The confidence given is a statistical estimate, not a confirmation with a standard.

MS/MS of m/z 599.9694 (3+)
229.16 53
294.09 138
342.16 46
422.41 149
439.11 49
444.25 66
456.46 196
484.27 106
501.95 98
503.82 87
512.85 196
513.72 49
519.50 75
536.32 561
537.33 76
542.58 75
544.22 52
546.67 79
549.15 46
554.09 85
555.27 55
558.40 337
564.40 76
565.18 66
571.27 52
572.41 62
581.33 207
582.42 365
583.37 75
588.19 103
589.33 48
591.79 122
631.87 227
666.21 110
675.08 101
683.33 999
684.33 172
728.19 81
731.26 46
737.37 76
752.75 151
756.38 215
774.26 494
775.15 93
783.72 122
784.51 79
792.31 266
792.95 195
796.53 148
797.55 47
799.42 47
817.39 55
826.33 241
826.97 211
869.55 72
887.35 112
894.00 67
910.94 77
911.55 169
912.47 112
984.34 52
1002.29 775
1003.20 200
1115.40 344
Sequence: TLSDEEVLDLFNQFK (99%)
Mods: none; Calculated mass: 1796.8832 Da; Precursor mass error: +1.7 ppm; Intensity explained: 70%; Cleavages seen: 10 of 14; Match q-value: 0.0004; Peptide ends: one end was not made by the enzyme; Residues the ladder does not order: T1-L2, S3-E6
Labelled peaks: {"y2": 294.09, "y5^2+": 342.16, "y3": 422.41, "b8^2+": 444.25, "y7^2+": 456.46, "b9^2+": 501.95, "y8-H2O^2+": 503.82, "y8^2+": 512.85, "y4": 536.32, "y4 M+1": 537.33, "b10^2+": 558.40, "b11^2+": 631.87, "y5-NH3": 666.21, "b6": 675.08, "y5": 683.33, "y5 M+1": 684.33, "b13^2+": 752.75, "b7-H2O": 756.38, "b7": 774.26, "b7 M+1": 775.15, "y13^2+": 792.31, "y6": 796.53, "y6 M+1": 797.55, "b14-H2O^2+": 817.39, "b14^2+": 826.33, "b8": 887.35, "y7": 911.55, "y7 M+1": 912.47, "b9-H2O": 984.34, "b9": 1002.29, "b9 M+1": 1003.20, "b10": 1115.40}

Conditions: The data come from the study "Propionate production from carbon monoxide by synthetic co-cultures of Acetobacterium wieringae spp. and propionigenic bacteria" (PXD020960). Organisms in this study: Acetobacterium wieringae and Anaerotignum neopropionicum DSM 3847. Recorded for this sample: strain: Acetobacterium wieringae strain JM + Anaerotignum neopropionicum DSM 3847; material: cell pellet; treatment: carbon monoxide with 20 mM acetate; medium: basal medium with 1 mM formate, 0.1 g/L yeast extract, 20 mM acetate, CO/N2/CO2 (50:30:20) headspace; time: day 4; extract: SDS lysate, in-gel trypsin digest; fraction: gel slice 1. enzyme=trypsin. Instrument: LTQ Orbitrap; fragmentation: CID. Fragment m/z values are accurate only to about 0.5.